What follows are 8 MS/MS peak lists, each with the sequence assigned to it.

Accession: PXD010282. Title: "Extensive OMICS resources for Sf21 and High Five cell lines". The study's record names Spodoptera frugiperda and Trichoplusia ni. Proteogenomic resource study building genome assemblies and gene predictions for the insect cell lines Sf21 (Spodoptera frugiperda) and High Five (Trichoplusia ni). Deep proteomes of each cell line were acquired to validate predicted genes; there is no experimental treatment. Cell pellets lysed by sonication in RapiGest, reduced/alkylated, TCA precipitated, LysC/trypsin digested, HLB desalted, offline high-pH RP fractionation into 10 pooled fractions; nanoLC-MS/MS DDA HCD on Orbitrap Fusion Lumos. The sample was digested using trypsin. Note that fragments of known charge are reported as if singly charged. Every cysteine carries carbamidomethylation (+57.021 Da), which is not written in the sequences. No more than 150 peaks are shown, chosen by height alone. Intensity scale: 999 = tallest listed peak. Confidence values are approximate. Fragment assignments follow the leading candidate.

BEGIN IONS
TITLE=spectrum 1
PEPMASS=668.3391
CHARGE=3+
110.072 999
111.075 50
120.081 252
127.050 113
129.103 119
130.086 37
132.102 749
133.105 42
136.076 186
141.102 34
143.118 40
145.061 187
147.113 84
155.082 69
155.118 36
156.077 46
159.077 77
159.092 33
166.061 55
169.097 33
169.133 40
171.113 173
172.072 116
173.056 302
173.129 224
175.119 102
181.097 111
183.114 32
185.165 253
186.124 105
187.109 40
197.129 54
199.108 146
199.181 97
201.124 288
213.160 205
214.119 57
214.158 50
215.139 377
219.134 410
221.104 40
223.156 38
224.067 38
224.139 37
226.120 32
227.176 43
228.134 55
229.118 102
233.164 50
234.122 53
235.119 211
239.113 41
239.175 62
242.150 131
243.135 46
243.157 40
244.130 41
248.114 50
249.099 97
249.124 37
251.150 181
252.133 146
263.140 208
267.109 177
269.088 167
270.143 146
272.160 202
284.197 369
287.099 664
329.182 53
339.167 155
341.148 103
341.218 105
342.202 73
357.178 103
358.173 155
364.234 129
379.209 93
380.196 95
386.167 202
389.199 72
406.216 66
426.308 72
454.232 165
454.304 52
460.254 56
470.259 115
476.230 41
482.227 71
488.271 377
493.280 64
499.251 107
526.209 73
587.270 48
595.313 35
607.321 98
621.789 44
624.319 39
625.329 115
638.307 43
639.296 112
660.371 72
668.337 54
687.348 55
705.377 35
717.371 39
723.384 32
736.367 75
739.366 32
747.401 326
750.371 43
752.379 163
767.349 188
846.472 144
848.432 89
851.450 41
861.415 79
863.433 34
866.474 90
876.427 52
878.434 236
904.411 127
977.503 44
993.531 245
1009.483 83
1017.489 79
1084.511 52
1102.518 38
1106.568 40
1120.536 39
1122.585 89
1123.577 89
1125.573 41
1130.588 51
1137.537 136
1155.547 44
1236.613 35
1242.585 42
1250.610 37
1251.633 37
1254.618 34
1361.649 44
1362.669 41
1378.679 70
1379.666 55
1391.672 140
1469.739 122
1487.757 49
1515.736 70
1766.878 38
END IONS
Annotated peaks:
ion	m/z
imm(H)	110.07
y1+	132.10
b3+	287.10
y2+	219.13
y5+	488.27
b2+	173.06
y2-H2O+	201.12
int. VL-CO	185.17
b8+	878.43
int. HP	235.12
int. VL	213.16
y3-H2O+	272.16
b4+	386.17
a2+	145.06
int. LH	251.15
int. HE	267.11
int. PT-CO	171.11
b3-H2O+	269.09
a4+	358.17
int. PTA-H2O	252.13
int. PT	199.11
int. PTA	270.14
y12+	1391.67
b10+	1137.54
int. QI	242.15
int. LLH	364.23
int. GN	172.07
y5-H2O+	470.26
y6+	625.33
int. PT-H2O	181.10
b5+	499.25
int. NV-CO	186.12
int. PTAS	357.18
y6-H2O+	607.32
int. HE-H2O	249.10
int. LL-CO	199.18
int. IQH	379.21
y8+	866.47
b9+	1009.48
b8-NH3+	861.42
int. AS	159.08
y7-NH3+	736.37
int. HEMQ	526.21
b5-NH3+	482.23
b13+	1515.74
b12+	1378.68
int. LLHE	493.28
int. NV	214.12
p+++	668.34
imm(H) 13C	111.08
y9-NH3+	977.50
b12-NH3+	1361.65
int. LL	227.18
y1+ 13C	133.11
int. HE-CO	239.11
y10+	1125.57
int. LH-CO	223.16
b16-H2O+	1766.88
b11+	1250.61
b6-NH3+	595.31
y11-H2O+	1236.61
y11+	1254.62
Shortlist: {"DGNVLLHEMQIQHPTASL": "99%"}
Modifications: none; Chemical formula: C86H139N25O28S; Precursor mass error: +0.6 ppm; Intensity explained: 57%; Order not shown by the fragments: D1-G2, P14-A16

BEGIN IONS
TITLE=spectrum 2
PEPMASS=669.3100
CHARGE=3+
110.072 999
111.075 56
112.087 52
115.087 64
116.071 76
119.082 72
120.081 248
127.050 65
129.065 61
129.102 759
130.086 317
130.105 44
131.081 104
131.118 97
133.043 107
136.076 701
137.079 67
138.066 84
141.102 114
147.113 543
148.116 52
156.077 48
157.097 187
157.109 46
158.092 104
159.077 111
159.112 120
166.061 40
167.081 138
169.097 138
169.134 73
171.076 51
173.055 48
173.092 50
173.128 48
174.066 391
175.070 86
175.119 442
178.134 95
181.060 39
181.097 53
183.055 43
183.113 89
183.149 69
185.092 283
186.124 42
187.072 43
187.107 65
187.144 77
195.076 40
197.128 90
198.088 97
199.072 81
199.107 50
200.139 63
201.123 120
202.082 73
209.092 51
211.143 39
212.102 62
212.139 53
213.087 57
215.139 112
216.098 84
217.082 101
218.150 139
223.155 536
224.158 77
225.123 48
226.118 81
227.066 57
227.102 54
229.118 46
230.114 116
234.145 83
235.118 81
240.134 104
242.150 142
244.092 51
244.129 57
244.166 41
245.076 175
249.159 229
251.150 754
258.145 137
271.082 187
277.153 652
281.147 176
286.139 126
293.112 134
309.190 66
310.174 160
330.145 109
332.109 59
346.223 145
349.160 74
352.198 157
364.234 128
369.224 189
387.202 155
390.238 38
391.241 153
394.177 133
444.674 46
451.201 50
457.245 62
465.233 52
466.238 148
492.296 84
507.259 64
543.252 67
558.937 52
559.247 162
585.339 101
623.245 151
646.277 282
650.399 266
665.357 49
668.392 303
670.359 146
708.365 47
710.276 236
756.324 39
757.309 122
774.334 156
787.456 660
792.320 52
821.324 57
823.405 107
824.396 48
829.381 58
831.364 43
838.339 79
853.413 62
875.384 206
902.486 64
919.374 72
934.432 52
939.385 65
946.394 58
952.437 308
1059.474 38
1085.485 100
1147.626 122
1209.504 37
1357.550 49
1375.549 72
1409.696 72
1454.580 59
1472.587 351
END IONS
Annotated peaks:
ion	m/z
imm(H)	110.07
b2+	251.15
a2+	223.16
y1+	175.12
b8+	952.44
y6-CH4SO+	646.28
y6+	710.28
y8-CH4SO+	875.38
y5-CH4SO+	559.25
y7-CH4SO+	774.33
y3-CH4SO+	387.20
y5+	623.25
b3-H2O+	346.22
b3+	364.23
y1-NH3+	158.09
b4+	492.30
y7+	838.34
a2+ 13C	224.16
y8+	939.39
int. SED	332.11
imm(H) 13C	111.08
b8-H2O+	934.43
imm(R-NH3)	112.09
y3+	451.20
b6+	708.37
y1-H2O+	157.11
Shortlist: {"HLIQSEDELTQSGDM[Oxidation]ER selected as M+2": "90%"}
Modifications: oxidation on M15; Chemical formula: C80H130N24O34S; Intensity explained: 27%; Order not shown by the fragments: H1-L2, S5-E6, D7-E8, G13-D14, M15-E16

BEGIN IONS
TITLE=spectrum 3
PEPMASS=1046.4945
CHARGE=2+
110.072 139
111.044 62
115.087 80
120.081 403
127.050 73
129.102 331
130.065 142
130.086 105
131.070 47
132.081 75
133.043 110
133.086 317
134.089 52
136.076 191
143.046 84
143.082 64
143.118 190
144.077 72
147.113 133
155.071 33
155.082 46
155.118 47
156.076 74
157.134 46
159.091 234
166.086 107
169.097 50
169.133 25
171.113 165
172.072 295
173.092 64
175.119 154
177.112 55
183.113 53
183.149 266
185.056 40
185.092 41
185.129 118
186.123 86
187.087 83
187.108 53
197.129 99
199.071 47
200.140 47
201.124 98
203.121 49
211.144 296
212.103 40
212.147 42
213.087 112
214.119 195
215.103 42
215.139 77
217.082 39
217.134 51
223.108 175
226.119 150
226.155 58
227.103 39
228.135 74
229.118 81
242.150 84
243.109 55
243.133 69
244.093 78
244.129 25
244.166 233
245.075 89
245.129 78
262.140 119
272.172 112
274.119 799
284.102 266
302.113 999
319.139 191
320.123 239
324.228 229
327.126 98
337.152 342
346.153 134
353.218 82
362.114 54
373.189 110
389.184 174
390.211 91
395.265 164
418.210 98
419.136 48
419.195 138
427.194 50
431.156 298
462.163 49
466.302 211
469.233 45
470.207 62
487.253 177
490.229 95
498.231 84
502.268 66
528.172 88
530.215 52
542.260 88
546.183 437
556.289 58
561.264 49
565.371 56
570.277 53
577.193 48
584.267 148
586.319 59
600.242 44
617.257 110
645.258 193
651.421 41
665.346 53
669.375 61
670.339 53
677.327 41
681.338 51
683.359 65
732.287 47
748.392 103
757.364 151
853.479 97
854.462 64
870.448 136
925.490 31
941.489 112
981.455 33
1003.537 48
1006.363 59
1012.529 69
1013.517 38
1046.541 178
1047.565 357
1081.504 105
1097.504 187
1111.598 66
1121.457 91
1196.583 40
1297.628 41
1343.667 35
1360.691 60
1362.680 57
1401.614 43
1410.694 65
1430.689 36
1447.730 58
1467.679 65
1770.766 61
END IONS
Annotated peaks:
ion	m/z
b2+	302.11
a2+	274.12
b4+	546.18
imm(F)	120.08
y3+	337.15
b3+	431.16
b2-H2O+	284.10
y3-NH3+	320.12
imm(W)	159.09
int. PII	324.23
int. PIIAA	466.30
b5+	645.26
y3-H2O+	319.14
y2+	223.11
int. PIIA	395.27
y4-NH3+	419.20
int. CGK	346.15
a5+	617.26
imm(C(cam))	133.04
y1+	166.09
y4-H2O+	418.21
y5-NH3+	490.23
b4-H2O+	528.17
int. AAV	242.15
y13+	1360.69
b8+	1006.36
y14+	1447.73
int. PIIAAV	565.37
int. SNC	362.11
y6-NH3+	561.26
int. SNCG	419.14
b6+	732.29
b12+	1401.61
y13-NH3+	1343.67
Shortlist: {"DWEDVSNCGKPIIAAVNGF": "99%"}
Modifications: only the fixed ones; Chemical formula: C92H138N24O30S; Precursor mass error: +0.6 ppm; Intensity explained: 38%; Order not shown by the fragments: D1-W2, N7-C8, G9-I12, I13-V16

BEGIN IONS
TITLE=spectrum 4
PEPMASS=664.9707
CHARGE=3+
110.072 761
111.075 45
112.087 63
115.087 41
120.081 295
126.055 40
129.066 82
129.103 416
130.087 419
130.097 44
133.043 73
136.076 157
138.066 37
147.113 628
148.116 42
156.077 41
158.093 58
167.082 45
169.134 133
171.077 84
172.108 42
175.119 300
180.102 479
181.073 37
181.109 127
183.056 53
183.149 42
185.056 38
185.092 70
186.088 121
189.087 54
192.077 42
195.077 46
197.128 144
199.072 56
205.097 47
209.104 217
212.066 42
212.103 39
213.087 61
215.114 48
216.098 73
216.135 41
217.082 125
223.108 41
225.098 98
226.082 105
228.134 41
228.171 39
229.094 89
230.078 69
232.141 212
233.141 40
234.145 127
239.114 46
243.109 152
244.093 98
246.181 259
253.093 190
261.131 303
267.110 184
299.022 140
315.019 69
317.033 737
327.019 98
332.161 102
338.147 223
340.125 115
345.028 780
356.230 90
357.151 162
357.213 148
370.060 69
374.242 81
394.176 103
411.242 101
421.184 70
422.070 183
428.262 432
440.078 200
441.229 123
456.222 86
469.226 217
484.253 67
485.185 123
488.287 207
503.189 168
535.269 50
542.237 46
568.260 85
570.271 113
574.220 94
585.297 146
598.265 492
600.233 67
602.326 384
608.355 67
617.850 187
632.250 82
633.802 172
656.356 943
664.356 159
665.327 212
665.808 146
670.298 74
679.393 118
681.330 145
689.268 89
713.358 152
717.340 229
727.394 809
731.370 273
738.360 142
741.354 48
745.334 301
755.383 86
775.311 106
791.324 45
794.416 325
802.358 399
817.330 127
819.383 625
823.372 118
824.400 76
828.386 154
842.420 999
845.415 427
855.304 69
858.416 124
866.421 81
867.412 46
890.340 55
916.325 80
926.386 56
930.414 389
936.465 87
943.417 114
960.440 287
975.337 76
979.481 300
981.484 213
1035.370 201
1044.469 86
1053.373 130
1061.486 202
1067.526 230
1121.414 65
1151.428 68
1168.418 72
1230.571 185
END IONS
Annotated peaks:
ion	m/z
imm(H)	110.07
y1+	147.11
b5+	598.27
y7+	845.42
y1-NH3+	130.09
y1-H2O+	129.10
b7+	802.36
b8+	930.41
y5+	602.33
b2+	261.13
b6+	745.33
imm(F)	120.08
y8+	960.44
y6+	731.37
y2+	246.18
a6+	717.34
int. AHE	338.15
b4+	469.23
y4+	488.29
y9+	1061.49
int. NNQ	357.15
y7-NH3+	828.39
y6-H2O+	713.36
y3-NH3+	357.21
y5-NH3+	585.30
b2-CH4SO+	197.13
b7-CH4SO+	738.36
a4+	441.23
int. M[Oxidation]AHE	485.19
y8-NH3+	943.42
a5+	570.27
b3+	332.16
y3-H2O+	356.23
int. NNQV	456.22
y9-NH3+	1044.47
b8-CH4SO+	866.42
y3+	374.24
imm(H) 13C	111.08
y1+ 13C	148.12
y2-H2O+	228.17
Shortlist: {"IM[Oxidation]AHEFGQTDNENNQVK selected as M+2": "99%"}
Modifications: oxidation on M2; Chemical formula: C82H127N25O31S; Intensity explained: 37%; Order not shown by the fragments: I1-M2

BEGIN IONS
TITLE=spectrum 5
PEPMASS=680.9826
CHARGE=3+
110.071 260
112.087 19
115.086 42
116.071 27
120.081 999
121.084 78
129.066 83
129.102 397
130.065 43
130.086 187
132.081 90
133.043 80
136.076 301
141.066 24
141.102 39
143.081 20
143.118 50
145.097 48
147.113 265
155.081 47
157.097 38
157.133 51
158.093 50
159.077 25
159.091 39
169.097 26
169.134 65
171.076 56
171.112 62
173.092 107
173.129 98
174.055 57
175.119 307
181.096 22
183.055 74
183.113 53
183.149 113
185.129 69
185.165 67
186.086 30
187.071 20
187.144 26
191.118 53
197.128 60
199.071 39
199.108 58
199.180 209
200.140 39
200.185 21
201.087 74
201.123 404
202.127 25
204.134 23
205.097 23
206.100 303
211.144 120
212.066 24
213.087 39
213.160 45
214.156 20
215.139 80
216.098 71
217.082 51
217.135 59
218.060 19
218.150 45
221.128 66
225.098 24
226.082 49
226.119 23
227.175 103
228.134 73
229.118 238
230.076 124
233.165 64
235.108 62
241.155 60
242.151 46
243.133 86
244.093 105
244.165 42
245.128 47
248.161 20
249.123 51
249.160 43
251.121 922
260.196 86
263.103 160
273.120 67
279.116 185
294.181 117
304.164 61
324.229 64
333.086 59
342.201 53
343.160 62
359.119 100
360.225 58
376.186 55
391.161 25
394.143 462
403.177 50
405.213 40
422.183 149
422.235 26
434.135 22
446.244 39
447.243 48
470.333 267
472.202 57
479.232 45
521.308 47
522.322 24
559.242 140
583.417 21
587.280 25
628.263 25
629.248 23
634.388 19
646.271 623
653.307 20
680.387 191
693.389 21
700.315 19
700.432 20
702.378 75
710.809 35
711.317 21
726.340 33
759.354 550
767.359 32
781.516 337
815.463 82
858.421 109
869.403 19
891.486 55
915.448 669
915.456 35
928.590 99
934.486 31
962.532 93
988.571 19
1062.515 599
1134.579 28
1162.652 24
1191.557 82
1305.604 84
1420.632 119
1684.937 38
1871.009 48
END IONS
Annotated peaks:
ion	m/z
imm(F)	120.08
a2+	251.12
y8+	915.45
y5+	646.27
y9+	1062.52
y6+	759.35
b3+	394.14
int. IS	201.12
int. GV-CO	129.10
y1+	175.12
imm(H)	110.07
int. DI	229.12
int. IL-CO	199.18
b2+	279.12
int. FD	263.10
y3+	422.18
y4+	559.24
int. DN	230.08
y12+	1420.63
y7+	858.42
int. NE	244.09
int. IL	227.18
int. DNE	359.12
int. IS-CO	173.13
y11+	1305.60
y10+	1191.56
imm(C(cam))	133.04
imm(F) 13C	121.08
int. NE-CO	216.10
int. VI-CO	185.17
int. LDN	343.16
int. FD-CO	235.11
int. FGV	304.16
int. LDNE	472.20
int. FDI	376.19
int. DIL	342.20
int. IS-H2O	183.11
y1-NH3+	158.09
int. NE-H2O	226.08
y2-NH3+	245.13
int. VI	213.16
int. GV	157.10
y12++	710.81
y13++	767.36
y5-H2O+	628.26
y10-H2O++	587.28
int. NEF	391.16
int. IS 13C	202.13
int. SH	225.10
int. FG	205.10
y5-NH3+	629.25
y12++ 13C	711.32
int. IL-CO 13C	200.19
y11++	653.31
imm(R-NH3)	112.09
Shortlist: {"MFDILDNEFGVISHCSR selected as M+1": "99%"}
Modifications: only the fixed ones; Chemical formula: C88H134N24O28S2; Intensity explained: 61%; Order not shown by the fragments: M1-F2, C15-S16

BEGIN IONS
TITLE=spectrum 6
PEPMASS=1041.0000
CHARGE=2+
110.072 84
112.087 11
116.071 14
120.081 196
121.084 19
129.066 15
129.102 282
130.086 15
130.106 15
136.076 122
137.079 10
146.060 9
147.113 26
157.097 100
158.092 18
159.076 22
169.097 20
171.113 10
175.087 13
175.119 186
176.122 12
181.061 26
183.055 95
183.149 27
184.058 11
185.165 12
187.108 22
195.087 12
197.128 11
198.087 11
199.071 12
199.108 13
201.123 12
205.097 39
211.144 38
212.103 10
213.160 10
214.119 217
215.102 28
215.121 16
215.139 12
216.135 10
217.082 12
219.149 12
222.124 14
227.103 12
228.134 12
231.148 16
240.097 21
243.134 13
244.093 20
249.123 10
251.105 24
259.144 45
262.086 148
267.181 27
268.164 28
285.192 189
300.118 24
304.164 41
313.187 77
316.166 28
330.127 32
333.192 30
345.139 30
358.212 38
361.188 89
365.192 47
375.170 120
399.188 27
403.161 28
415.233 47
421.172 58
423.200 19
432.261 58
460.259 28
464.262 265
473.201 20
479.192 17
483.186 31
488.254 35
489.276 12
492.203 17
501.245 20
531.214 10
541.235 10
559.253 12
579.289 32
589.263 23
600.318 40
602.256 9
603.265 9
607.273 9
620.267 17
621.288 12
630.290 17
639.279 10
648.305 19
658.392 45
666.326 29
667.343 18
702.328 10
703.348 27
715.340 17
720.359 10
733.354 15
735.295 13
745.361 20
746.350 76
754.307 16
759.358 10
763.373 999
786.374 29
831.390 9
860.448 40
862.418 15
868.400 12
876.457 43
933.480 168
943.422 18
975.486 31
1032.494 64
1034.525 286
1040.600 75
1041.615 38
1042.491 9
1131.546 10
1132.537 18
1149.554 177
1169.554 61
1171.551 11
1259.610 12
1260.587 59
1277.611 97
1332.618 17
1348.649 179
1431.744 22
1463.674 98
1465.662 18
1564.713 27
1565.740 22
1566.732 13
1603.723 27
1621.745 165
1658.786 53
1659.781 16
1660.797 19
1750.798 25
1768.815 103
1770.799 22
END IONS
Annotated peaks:
ion	m/z
y6+	763.37
y9+	1034.53
a2+	129.10
y3+	464.26
b3+	214.12
imm(F)	120.08
a4+	285.19
y1+	175.12
y12+	1348.65
y10+	1149.55
y8+	933.48
y15+	1621.75
y16+	1768.82
b2+	157.10
y13+	1463.67
y11+	1277.61
int. GVFG	361.19
b4+	313.19
y6-NH3+	746.35
p-NH3++	1032.49
y11-NH3+	1260.59
int. FGTD	421.17
a5+	432.26
y2+	365.19
y7+	876.46
int. GVF	304.16
b7-H2O+	600.32
int. FG	205.10
int. IP	211.14
y4+	579.29
int. QDT	345.14
b9-H2O+	786.37
y5+	666.33
b5+	460.26
int. DV	215.10
int. GIP	268.16
int. PSDV	399.19
int. IP-CO	183.15
y14+	1564.71
y15-H2O+	1603.72
y16-H2O+	1750.80
int. PSD	300.12
int. PSDVW[Trp->Kynurenin]	589.26
int. DV-CO	187.11
int. GT	159.08
y6-H2O+	745.36
int. QD	244.09
y5-H2O+	648.31
imm(F) 13C	121.08
y10-NH3+	1132.54
y1-NH3+	158.09
b8-H2O+	715.34
b3+ 13C	215.12
b8+	733.35
a2+ 13C	130.11
int. TD	217.08
int. TD-H2O	199.07
y11-H2O+	1259.61
y1+ 13C	176.12
imm(R-NH3)	112.09
y10-H2O+	1131.55
int. GI	171.11
Shortlist: {"GVGVFGTDAQDTGIPSDVW[Trp->Kynurenin]R": "90%"}
Modifications: oxidation to kynurenine on W19; Chemical formula: C90H137N25O32; Precursor mass error: -0.3 ppm; Intensity explained: 70%; Order not shown by the fragments: G1-V2

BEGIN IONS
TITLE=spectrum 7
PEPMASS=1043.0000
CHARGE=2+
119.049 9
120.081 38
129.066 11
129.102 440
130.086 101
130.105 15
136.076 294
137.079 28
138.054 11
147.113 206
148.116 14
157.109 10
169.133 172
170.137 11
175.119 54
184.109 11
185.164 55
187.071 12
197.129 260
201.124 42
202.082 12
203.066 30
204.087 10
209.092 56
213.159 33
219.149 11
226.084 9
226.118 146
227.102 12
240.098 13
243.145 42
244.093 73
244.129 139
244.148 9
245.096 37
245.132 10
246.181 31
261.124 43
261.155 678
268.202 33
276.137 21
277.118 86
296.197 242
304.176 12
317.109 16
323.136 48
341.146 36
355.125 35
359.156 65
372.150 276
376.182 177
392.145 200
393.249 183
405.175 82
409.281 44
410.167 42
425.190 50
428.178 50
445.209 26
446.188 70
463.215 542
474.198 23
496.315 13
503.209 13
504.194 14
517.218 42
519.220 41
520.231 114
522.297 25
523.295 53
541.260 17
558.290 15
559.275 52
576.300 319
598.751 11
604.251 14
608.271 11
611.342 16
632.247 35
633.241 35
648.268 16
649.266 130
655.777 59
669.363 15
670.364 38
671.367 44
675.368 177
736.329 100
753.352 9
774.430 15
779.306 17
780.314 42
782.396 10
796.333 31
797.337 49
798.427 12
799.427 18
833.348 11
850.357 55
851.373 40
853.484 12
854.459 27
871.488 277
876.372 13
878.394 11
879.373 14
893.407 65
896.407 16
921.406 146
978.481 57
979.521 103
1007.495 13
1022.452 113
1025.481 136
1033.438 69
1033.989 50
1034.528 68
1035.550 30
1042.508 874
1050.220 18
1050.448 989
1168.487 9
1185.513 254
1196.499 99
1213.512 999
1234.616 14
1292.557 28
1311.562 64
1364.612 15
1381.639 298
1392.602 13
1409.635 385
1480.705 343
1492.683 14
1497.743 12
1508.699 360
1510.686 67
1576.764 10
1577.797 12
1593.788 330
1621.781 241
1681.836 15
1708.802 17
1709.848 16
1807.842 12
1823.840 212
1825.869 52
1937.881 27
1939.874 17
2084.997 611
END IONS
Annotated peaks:
ion	m/z
b10+	1213.51
b9+	1050.45
y2+	261.16
y4+	463.22
y1-H2O+	129.10
b12+	1409.64
b13+	1508.70
a13+	1480.71
a14+	1593.79
y5+	576.30
a12+	1381.64
imm(Y)	136.08
y8+	871.49
int. PV	197.13
a10+	1185.51
int. PVV	296.20
b14+	1621.78
b16+	1823.84
y1+	147.11
y6+	675.37
y3+	376.18
int. PV-CO	169.13
b8+	921.41
y2-NH3+	244.13
a9+	1022.45
y1-NH3+	130.09
b6+	736.33
int. EN	244.09
y4-NH3+	446.19
y3-NH3+	359.16
a8+	893.41
int. VI-CO	185.16
y5-NH3+	559.28
p-NH3++	1033.99
int. PVVI	409.28
int. YP	261.12
y2-H2O+	243.15
b9-NH3++	517.22
int. IS	201.12
imm(F)	120.08
int. VI	213.16
int. SD	203.07
b11-H2O+	1292.56
imm(Y) 13C	137.08
b17+	1937.88
y8-NH3+	854.46
y4-H2O+	445.21
b15+	1708.80
int. SDN	317.11
int. PVVISD	611.34
y5-H2O+	558.29
y1-H2O+ 13C	130.11
y7+	774.43
y1+ 13C	148.12
int. PVVIS	496.32
b12-NH3+	1392.60
y8-H2O+	853.48
b2+	304.18
b7-NH3+	833.35
b10-NH3++	598.75
int. PV-CO 13C	170.14
y2-NH3+ 13C	245.13
int. EN-H2O	226.08
y2-H2O+ 13C	244.15
Shortlist: {"RFSESENAEYPVVISDNK selected as M+1": "99%"}
Modifications: none; Chemical formula: C90H138N24O33; Intensity explained: 66%; Order not shown by the fragments: R1-F2, S3-E6, N7-A8

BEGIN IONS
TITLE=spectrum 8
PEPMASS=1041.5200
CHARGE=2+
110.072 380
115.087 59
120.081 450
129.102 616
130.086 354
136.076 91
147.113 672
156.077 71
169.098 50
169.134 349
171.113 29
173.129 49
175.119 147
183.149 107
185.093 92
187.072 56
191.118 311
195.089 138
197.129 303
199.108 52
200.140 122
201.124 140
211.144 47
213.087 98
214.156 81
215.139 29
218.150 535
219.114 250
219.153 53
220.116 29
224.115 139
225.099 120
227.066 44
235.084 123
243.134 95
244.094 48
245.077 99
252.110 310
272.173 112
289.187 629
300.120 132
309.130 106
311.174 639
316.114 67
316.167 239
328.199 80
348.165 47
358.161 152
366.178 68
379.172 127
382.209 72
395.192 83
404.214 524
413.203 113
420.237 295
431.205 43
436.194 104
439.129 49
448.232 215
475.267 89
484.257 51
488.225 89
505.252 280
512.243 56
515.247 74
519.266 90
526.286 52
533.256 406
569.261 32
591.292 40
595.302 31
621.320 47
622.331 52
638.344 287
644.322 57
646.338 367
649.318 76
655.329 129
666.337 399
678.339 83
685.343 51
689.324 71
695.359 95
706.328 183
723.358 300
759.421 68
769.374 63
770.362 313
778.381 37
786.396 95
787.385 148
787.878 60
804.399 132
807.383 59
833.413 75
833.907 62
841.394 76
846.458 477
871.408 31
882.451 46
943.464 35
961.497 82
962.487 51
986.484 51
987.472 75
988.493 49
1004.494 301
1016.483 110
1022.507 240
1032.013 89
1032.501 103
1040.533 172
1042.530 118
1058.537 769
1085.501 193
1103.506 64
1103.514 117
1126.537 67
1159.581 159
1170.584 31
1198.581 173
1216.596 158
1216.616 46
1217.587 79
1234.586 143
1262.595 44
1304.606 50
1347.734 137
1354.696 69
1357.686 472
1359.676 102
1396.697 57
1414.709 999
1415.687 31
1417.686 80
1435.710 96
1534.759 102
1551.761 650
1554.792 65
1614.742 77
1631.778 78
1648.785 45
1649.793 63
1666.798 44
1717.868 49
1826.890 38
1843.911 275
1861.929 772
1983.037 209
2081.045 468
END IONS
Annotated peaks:
ion	m/z
y14+	1414.71
y18+	1861.93
y10+	1058.54
y1+	147.11
y15+	1551.76
int. PVN	311.17
y3+	289.19
y1-H2O+	129.10
y2+	218.15
y4+	404.21
y8+	846.46
y13+	1357.69
imm(F)	120.08
y5+	533.26
b6+	666.34
imm(H)	110.07
y6+	646.34
y1-NH3+	130.09
int. PV-CO	169.13
a2+	191.12
int. NH	252.11
int. PV	197.13
b10-H2O+	1004.49
b7+	723.36
a6+	638.34
int. PVNHG	505.25
y18-H2O+	1843.91
b2+	219.11
b10+	1022.51
b3+	316.17
int. PVNH	448.23
b7-NH3+	706.33
y11+	1159.58
int. LED	358.16
b12+	1234.59
y2-NH3+	201.12
int. NH-CO	224.12
int. HG	195.09
int. PDS	300.12
int. PDSLLE	655.33
y2-H2O+	200.14
int. PDSL	413.20
int. NHG	309.13
int. ED	245.08
int. PD	213.09
int. LE	243.13
a7+	695.36
int. PD-CO	185.09
p-NH3++	1032.01
b14-NH3+	1417.69
y16++	833.41
y5-H2O+	515.25
y7+	759.42
int. EDA	316.11
y16-NH3+ 13C	1649.79
y16++ 13C	833.91
y14-H2O+	1396.70
int. DA	187.07
y2+ 13C	219.15
int. PDSLL	526.29
int. PT	199.11
y16-NH3+	1648.79
int. ED-H2O	227.07
b2+ 13C	220.12
int. PT-CO	171.11
int. LE-CO	215.14
Shortlist: {"AFPVNHGPTTPDSLLEDAAK selected as M+2": "99%"}
Modifications: none; Chemical formula: C92H142N24O31; Intensity explained: 69%; Order not shown by the fragments: A1-F2, P8-T9, P11-D12